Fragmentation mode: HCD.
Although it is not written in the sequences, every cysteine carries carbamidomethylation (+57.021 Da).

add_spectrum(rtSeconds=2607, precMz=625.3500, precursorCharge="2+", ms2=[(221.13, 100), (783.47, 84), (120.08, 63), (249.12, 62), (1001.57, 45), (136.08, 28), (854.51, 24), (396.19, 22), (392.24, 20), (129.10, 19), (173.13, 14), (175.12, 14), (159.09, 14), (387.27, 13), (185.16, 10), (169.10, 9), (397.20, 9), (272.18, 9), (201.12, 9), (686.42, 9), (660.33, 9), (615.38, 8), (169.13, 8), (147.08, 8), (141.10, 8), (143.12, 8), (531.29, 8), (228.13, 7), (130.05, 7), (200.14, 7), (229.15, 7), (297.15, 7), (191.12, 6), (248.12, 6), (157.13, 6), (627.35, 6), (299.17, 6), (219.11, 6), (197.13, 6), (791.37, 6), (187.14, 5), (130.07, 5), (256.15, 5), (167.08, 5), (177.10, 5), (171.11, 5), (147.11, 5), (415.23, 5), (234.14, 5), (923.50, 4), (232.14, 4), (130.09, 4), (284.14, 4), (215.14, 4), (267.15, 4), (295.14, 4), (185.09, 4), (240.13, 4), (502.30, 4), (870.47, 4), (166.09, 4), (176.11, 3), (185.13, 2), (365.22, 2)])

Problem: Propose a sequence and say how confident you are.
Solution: TFFAPALDVIR (prob. 99%)

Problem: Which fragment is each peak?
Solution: 175.12 (y1 +R), 387.27 (y3 +VI), 502.30 (y4 +D), 615.38 (y5 +L), 686.42 (y6 +A), 783.47 (y7 +P), 392.24 (y7^2+), 854.51 (y8 +A), 1001.57 (y9 +F), 249.12 (b2 +TF), 396.19 (b3 +F), 221.13 (a2), 141.10 (internal-AP-CO), 157.13 (internal-AL-CO), 169.10 (internal-AP), 185.13 (internal-AL), 191.12 (internal-FA-CO), 219.11 (internal-FA), 240.13 (internal-APA), 267.15 (internal-FF-CO), 295.14 (internal-FF), 397.20 (internal-PALD), 120.08 (imm. F)